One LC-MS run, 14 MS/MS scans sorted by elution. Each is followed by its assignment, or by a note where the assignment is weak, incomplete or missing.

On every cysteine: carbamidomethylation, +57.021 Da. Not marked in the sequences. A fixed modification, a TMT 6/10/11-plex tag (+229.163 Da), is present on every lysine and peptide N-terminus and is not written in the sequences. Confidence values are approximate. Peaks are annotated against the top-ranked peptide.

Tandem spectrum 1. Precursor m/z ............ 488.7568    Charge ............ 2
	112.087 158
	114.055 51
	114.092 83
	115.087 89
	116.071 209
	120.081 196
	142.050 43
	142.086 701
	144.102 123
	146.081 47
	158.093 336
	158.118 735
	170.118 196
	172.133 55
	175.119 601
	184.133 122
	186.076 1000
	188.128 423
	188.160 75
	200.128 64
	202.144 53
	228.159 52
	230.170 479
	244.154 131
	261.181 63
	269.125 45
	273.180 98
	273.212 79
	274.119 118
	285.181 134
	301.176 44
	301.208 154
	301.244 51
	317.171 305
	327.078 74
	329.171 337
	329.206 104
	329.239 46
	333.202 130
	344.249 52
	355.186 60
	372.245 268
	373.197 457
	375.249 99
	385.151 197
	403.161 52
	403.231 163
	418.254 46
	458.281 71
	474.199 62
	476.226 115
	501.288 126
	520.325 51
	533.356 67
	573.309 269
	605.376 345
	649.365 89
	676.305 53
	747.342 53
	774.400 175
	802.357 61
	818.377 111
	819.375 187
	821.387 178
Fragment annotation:
175.12: y1
476.23: y4
676.31: y6
301.21: b1
372.25: b2
501.29: b3
158.09: y1-NH3
273.21: a1
344.25: a2
112.09: immonium R-NH3
120.08: immonium F
230.17: intact tag
Sequence: AAED[Dehydrated]GFR
Confidence: 85%
Lower-ranked matches: nothing close

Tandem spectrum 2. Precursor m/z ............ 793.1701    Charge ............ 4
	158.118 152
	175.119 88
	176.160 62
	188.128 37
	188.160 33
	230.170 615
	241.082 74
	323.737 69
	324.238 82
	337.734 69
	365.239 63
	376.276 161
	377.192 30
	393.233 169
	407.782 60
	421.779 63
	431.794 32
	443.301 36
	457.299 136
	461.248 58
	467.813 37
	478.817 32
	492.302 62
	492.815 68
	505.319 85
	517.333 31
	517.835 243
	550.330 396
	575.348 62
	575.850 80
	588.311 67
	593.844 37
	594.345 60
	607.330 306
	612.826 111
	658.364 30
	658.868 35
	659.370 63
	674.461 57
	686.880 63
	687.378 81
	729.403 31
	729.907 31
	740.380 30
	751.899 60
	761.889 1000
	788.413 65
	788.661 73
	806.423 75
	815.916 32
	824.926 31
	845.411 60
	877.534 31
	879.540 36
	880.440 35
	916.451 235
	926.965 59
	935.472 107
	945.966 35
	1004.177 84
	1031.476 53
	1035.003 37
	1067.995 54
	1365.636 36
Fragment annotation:
376.28: y1
505.32: y2
431.79: y3++
517.84: y5++
575.35: y6++
674.46: b2
337.73: b2++
421.78: b4++
457.30: b5++
492.82: b6++
550.33: b7++
593.84: b8++
658.36: b9++
686.88: b10++
815.92: b12++
880.44: b13++
824.93: y10-NH3++
230.17: intact tag
575.85: y6++ 13C
594.35: b8++ 13C
658.87: b9++ 13C
659.37: b9++ 13C2
687.38: b10++ 13C
Sequence: SKPAAADSEGEEEEEDTAKEK isolated at M+3
Confidence: 99%
Lower-ranked matches: nothing close

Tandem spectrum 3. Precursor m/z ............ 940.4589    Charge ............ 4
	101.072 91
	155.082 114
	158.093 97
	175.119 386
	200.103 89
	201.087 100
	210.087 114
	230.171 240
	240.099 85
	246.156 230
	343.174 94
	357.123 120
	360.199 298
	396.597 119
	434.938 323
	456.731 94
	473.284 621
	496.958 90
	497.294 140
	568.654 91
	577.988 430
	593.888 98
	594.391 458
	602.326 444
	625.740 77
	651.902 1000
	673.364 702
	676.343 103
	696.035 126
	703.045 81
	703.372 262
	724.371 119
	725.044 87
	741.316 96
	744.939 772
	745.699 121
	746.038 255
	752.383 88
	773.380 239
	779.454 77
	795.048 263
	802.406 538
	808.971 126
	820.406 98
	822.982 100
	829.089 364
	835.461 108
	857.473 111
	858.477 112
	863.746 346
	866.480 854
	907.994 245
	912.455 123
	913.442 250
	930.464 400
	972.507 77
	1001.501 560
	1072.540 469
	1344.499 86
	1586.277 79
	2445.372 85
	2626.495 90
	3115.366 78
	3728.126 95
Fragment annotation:
175.12: y1
246.16: y2
360.20: y3
473.28: y4
602.33: y5
673.36: y6
802.41: y7
930.46: y8
1001.50: y9
1072.54: y10
594.39: b4++
396.60: b4+++
651.90: b5++
434.94: b5+++
744.94: b7++
496.96: b7+++
808.97: b8++
866.48: b9++
577.99: b9+++
158.09: y1-NH3
343.17: y3-NH3
912.46: y8-H2O
913.44: y8-NH3
456.73: y8-H2O++
857.47: b9-H2O++
200.10: internal AQ
201.09: internal Q[Deamidated]A
101.07: immonium Q
230.17: intact tag
497.29: b7+++ 13C
Sequence: KKQDDADQDM[Oxidation]MMAGMASQ[Deamidated]AAQEAELNAR
Confidence: 30%
Lower-ranked matches: KKQDDADQDMMMAGM[Oxidation]ASQAAQEAELNAR isolated at M+1 (prob. 20%); KKQDDADQDMMM[Oxidation]AGMASQAAQEAELNAR isolated at M+1 (prob. 15%); KKQDDADQDMM[Oxidation]MAGMASQAAQEAELNAR isolated at M+1 (prob. 15%)

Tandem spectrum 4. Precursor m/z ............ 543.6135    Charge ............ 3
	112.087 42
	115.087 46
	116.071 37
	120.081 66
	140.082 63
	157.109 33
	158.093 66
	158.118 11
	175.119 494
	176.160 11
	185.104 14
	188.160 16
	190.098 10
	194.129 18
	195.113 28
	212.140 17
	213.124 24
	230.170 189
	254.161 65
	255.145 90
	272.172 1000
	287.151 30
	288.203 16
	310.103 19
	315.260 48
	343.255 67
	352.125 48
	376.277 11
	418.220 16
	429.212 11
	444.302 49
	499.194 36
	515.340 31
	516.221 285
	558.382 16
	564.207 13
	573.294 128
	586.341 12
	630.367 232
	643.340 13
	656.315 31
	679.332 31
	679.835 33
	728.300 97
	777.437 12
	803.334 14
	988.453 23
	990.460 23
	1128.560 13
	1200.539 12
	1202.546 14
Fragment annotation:
175.12: y1
272.17: y2
343.26: b1
444.30: b2
515.34: b3
630.37: b4
777.44: b5
573.29: b8++
679.33: b10++
157.11: y1-H2O
158.09: y1-NH3
254.16: y2-H2O
255.15: y2-NH3
1128.56: b8-NH3
315.26: a1
310.10: internal D[Dehydrated]DP
516.22: internal DFRD[Dehydrated]
112.09: immonium R-NH3
120.08: immonium F
230.17: intact tag
679.84: b10++ 13C
Sequence: LTADFRD[Dehydrated]DPDPR
Confidence: 45%
Lower-ranked matches: LTADFRDD[Dehydrated]PDPR (prob. 45%)
The site of the modification is ambiguous.

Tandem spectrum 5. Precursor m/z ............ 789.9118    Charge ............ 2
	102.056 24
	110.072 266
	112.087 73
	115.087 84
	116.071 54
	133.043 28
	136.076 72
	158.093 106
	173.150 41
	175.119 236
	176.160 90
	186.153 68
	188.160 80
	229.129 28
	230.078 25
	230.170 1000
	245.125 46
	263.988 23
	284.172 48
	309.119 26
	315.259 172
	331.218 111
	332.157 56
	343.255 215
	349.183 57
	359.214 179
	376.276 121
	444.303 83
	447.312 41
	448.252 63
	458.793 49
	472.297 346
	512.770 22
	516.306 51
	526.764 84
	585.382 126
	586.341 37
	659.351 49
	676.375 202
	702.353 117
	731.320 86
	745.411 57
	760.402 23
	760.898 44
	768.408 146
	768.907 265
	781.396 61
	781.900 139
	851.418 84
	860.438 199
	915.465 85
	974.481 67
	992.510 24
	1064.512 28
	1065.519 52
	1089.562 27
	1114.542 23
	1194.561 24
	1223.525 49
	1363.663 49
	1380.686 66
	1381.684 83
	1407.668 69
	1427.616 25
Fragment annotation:
175.12: y1
349.18: y3
448.25: y4
343.26: b1
472.30: b2
585.38: b3
745.41: b4
860.44: b5
158.09: y1-NH3
245.13: y2-NH3
332.16: y3-NH3
586.34: y5-H2O
702.35: y6-NH3
1114.54: b7-NH3
315.26: a1
444.30: a2
781.40: p-NH3++
102.06: immonium E
112.09: immonium R-NH3
133.04: immonium C(cam)
230.17: intact tag
Sequence: LELCDN[Deamidated]RVSSR
Confidence: 90%
Lower-ranked matches: nothing close

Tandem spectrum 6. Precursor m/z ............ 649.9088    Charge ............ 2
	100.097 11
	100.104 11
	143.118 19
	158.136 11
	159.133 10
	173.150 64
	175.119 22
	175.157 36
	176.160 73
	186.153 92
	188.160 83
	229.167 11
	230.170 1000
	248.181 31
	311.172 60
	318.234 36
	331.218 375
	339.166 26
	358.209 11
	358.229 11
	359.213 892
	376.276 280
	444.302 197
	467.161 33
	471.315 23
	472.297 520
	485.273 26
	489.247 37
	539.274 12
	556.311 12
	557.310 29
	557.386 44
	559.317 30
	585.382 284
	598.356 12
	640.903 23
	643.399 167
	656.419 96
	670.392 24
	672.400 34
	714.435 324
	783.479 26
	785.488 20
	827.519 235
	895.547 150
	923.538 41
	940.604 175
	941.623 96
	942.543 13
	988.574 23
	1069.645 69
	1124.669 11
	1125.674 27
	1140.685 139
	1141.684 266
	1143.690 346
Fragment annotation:
376.28: y1
643.40: y4
714.44: y5
827.52: y6
940.60: y7
359.21: b1
472.30: b2
585.38: b3
656.42: b4
923.54: b7
331.22: a1
444.30: a2
557.39: a3
895.55: a7
640.90: p-H2O++
339.17: internal IAD[Dehydrated]G
230.17: intact tag
Sequence: EIIAD[Dehydrated]GLK
Confidence: 85%
Lower-ranked matches: nothing close

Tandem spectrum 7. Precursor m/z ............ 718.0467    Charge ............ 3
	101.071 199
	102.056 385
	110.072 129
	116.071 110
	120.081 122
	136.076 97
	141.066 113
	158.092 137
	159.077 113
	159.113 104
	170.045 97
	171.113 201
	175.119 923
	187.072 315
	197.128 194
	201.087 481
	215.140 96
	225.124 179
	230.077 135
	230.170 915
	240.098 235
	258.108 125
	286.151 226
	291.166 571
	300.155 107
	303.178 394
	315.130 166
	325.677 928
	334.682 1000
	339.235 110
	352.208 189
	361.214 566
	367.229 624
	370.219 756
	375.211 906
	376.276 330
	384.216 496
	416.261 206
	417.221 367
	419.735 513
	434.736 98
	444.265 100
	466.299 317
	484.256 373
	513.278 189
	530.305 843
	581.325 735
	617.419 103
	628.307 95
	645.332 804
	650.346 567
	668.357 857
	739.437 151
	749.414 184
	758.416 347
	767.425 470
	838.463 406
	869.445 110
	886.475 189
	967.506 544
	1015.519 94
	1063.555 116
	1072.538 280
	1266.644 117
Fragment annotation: nothing assigned
Sequence: not identified

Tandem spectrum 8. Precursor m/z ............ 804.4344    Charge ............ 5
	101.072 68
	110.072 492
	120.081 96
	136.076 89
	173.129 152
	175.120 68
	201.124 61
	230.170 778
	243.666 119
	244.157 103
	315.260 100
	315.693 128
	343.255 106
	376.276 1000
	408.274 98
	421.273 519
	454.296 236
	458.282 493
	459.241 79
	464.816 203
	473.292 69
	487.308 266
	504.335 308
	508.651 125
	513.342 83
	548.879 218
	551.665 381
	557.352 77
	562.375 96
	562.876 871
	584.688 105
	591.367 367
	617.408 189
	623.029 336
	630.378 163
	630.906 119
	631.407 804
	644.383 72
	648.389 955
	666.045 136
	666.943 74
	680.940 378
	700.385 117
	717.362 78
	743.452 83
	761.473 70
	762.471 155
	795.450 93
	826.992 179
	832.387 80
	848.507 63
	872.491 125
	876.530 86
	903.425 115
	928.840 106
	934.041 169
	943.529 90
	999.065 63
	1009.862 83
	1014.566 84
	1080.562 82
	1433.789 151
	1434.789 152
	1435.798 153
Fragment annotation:
376.28: y1
504.34: y2
591.37: y3
648.39: y4
761.47: y5
848.51: y6
343.26: b1
458.28: b2
408.27: b3++
464.82: b4++
513.34: b5++
562.88: b6++
631.41: b7++
421.27: b7+++
680.94: b8++
454.30: b8+++
762.47: b9++
508.65: b9+++
826.99: b10++
551.67: b10+++
876.53: b11++
584.69: b11+++
934.04: b12++
623.03: b12+++
666.05: b13+++
1009.86: b20+++
487.31: y2-NH3
244.16: y2-NH3++
630.38: y4-H2O
315.69: y4-H2O++
315.26: a1
173.13: internal SL-CO
201.12: internal SL
473.29: internal DK
717.36: internal DKDE
101.07: immonium Q
110.07: immonium H
136.08: immonium Y
230.17: intact tag
Sequence: LDKLPVHVYEVDEEADKDEDAASLGSQK isolated at M+1
Confidence: 99%
Lower-ranked matches: nothing close

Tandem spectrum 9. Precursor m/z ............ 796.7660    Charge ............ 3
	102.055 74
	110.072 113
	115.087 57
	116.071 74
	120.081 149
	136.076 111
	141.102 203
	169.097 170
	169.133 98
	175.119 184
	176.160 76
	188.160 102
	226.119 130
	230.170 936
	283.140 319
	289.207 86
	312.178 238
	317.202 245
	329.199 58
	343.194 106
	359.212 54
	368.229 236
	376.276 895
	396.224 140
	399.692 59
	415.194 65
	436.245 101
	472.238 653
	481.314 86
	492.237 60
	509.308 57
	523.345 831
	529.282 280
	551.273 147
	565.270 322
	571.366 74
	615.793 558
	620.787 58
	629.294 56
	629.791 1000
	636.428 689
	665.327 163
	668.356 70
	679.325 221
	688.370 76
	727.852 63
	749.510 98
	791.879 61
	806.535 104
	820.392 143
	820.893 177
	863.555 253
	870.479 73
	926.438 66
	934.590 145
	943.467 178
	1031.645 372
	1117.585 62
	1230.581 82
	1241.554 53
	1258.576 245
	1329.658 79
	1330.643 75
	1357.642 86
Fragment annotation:
376.28: y1
523.35: y2
636.43: y3
749.51: y4
806.54: y5
863.56: y6
934.59: y7
1031.65: y8
317.20: b1
529.28: b3
343.19: b4++
943.47: b6
472.24: b6++
565.27: b8++
1258.58: b9
629.79: b9++
1357.64: b10
679.33: b10++
727.85: b11++
791.88: b13++
820.39: b14++
668.36: b4-NH3
926.44: b6-NH3
492.24: b7-NH3++
1241.55: b9-NH3
620.79: b9-H2O++
289.21: a1
1230.58: a9
141.10: internal PA-CO
169.10: internal PA
226.12: internal PAG
283.14: internal PAGG
396.22: internal PAGGI
415.19: internal DRE[Methyl]
509.31: internal PAGGIL
102.06: immonium E
120.08: immonium F
230.17: intact tag
820.89: b14++ 13C
Sequence: SPDRE[Methyl]DGEEVPAGGILFK
Confidence: 75%
Lower-ranked matches: SPDRED[Methyl]GEEVPAGGILFK (prob. 15%)
The site of the modification is ambiguous.

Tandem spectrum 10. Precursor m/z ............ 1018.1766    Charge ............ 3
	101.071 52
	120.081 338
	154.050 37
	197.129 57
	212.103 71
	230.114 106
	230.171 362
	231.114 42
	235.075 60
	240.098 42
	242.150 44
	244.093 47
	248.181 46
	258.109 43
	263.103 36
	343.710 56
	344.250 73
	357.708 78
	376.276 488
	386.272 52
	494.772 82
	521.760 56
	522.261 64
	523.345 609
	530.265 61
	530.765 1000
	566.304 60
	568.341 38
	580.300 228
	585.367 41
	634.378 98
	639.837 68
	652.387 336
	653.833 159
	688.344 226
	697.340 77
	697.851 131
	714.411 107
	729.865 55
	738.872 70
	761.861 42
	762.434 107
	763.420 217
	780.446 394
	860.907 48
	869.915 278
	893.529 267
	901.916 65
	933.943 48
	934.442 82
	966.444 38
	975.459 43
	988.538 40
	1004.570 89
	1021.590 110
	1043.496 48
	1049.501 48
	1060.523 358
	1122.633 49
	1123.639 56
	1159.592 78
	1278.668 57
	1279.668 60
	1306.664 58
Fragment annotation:
376.28: y1
523.35: y2
652.39: y3
780.45: y4
893.53: y5
1021.59: y6
1122.63: y7
386.27: b1
585.37: b4
714.41: b5
357.71: b5++
1060.52: b9
530.77: b9++
1159.59: b10
580.30: b10++
1306.66: b11
653.83: b11++
901.92: b15++
634.38: y3-H2O
762.43: y4-H2O
763.42: y4-NH3
1004.57: y6-NH3
568.34: b4-NH3
1043.50: b9-NH3
521.76: b9-H2O++
688.34: b12-H2O++
761.86: b13-H2O++
1278.67: a11
212.10: internal QT-H2O
230.11: internal QT
235.08: internal SM[Oxidation]
240.10: internal QE-H2O
242.15: internal QI
244.09: internal DQ
258.11: internal QE
263.10: internal FD
101.07: immonium Q
120.08: immonium F
230.17: intact tag
522.26: b9-H2O++ 13C
1123.64: y7 13C
1279.67: a11 13C
Sequence: RAGAEGSSN[Deamidated]VFSM[Oxidation]FDQTQIQEFK
Confidence: 98%
Lower-ranked matches: nothing close

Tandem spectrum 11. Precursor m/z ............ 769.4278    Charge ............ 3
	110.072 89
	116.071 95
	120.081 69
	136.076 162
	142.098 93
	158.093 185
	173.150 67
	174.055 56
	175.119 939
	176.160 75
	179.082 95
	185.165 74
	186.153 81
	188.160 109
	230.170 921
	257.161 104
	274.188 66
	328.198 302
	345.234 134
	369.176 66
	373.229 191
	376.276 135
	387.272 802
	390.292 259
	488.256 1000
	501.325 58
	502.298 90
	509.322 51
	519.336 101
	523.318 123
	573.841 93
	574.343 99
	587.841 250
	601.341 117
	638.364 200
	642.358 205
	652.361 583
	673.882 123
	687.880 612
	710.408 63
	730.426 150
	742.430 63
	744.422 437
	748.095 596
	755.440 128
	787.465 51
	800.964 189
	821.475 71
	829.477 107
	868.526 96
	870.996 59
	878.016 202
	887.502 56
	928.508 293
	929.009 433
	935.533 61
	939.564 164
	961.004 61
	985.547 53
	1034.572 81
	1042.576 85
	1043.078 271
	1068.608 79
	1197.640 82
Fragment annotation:
175.12: y1
274.19: y2
387.27: y3
502.30: y4
373.23: b1
488.26: b2
601.34: b3
523.32: b5++
587.84: b6++
652.36: b7++
687.88: b8++
744.42: b9++
800.96: b10++
829.48: b11++
158.09: y1-NH3
257.16: y2-NH3
642.36: y6-CH4SO
755.44: y7-CH4SO
868.53: y8-CH4SO
939.56: y9-CH4SO
985.55: y9-H2O
1068.61: y10-CH4SO
345.23: a1
748.10: p-CH4SO+++
574.34: internal SKE
230.17: intact tag
Sequence: E[Methyl]DISKEEALLGM[Oxidation]DLVR
Confidence: 90%
Lower-ranked matches: nothing close

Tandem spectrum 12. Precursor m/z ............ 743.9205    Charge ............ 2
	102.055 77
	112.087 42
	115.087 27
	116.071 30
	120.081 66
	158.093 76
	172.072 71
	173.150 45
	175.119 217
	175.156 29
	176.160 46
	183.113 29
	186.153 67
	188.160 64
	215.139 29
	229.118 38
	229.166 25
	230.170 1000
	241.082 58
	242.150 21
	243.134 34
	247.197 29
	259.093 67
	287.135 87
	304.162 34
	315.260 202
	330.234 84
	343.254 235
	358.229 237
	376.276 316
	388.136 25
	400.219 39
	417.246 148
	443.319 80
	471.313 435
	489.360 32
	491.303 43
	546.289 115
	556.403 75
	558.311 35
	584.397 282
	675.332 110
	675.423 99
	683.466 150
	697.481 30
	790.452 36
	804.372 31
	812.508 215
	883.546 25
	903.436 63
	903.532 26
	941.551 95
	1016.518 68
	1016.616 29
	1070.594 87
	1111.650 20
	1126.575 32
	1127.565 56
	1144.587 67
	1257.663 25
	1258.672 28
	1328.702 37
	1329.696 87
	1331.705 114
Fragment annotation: nothing assigned
Sequence: no confident match

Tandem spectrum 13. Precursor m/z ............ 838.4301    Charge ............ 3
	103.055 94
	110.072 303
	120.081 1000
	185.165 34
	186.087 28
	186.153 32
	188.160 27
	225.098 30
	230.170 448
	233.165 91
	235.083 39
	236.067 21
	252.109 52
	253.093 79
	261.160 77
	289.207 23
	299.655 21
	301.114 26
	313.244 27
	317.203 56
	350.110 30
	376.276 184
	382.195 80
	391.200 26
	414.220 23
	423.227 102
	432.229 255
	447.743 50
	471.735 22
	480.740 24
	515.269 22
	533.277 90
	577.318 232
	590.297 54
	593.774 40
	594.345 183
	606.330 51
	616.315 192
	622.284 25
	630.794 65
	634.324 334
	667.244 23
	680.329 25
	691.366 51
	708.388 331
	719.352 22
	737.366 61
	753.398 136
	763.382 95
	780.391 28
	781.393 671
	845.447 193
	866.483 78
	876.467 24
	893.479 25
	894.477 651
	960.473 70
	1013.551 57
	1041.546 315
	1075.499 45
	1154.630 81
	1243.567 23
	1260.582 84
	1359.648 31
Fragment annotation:
376.28: y1
594.35: y2
708.39: y3
845.45: y4
423.23: y4++
960.47: y5
480.74: y5++
1075.50: y6
1260.58: y8
630.79: y8++
1359.65: y9
680.33: y9++
317.20: b1
432.23: b2
533.28: b3
634.32: b4
781.39: b5
894.48: b6
1041.55: b7
1154.63: b8
577.32: y2-NH3
691.37: y3-NH3
471.74: y5-H2O++
593.77: y7-NH3++
622.28: y8-NH3++
414.22: b2-H2O
515.27: b3-H2O
616.32: b4-H2O
763.38: b5-H2O
876.47: b6-H2O
289.21: a1
606.33: a4
753.40: a5
866.48: a6
1013.55: a7
186.09: internal GQ
225.10: internal DH-CO
233.17: internal FL-CO
252.11: internal HN
253.09: internal DH
261.16: internal FL
301.11: internal GQD
110.07: immonium H
120.08: immonium F
230.17: intact tag
Sequence: SDTTFLFLVGQDDHNW[Dioxidation]K
Confidence: 90%
Lower-ranked matches: nothing close

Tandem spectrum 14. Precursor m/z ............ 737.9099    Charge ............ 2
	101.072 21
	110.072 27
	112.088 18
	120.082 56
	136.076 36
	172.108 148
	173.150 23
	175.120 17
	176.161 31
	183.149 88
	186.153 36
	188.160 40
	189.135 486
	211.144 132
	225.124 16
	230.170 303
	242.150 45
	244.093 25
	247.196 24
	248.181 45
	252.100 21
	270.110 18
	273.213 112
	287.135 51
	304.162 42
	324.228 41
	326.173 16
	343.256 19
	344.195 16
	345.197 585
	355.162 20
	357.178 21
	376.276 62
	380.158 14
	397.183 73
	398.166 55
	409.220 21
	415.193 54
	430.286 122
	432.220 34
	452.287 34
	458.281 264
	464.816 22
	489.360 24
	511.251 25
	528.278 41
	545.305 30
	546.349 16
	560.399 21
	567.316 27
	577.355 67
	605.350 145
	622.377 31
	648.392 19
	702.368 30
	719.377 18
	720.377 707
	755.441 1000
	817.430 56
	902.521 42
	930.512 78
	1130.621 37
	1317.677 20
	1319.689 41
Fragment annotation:
189.14: y1
304.16: y2
432.22: y3
545.31: y4
755.44: y6
1130.62: y9
345.20: b1
458.28: b2
605.35: b3
720.38: b4
817.43: b5
930.51: b6
172.11: y1-NH3
287.14: y2-NH3
415.19: y3-NH3
528.28: y4-NH3
702.37: b4-H2O
430.29: a2
577.36: a3
902.52: a6
183.15: internal PI-CO
211.14: internal PI
242.15: internal IQ
244.09: internal QD
324.23: internal PII
326.17: internal DPI
357.18: internal IQD
452.29: internal PIIQ
567.32: internal PIIQD
101.07: immonium Q
120.08: immonium F
230.17: intact tag
Sequence: DLFDPIIQDR[Methyl]
Confidence: 90%
Lower-ranked matches: nothing close

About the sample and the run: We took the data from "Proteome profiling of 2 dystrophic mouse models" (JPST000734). The biological material was derived from Mus musculus. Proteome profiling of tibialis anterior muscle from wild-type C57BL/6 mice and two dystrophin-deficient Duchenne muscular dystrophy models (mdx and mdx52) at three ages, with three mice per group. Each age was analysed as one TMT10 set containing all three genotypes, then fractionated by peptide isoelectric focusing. The sample: strain: C57BL/6 background; material: tibialis anterior muscle; health: mixed: healthy and Duchenne muscular dystrophy models; time: 80 weeks of age; multiplexed genotypes: wild type, mdx, mdx52 (3 mice each); fraction: IEF fraction 34. Digestion was done with trypsin. Instrument: Q Exactive; fragmentation: HCD.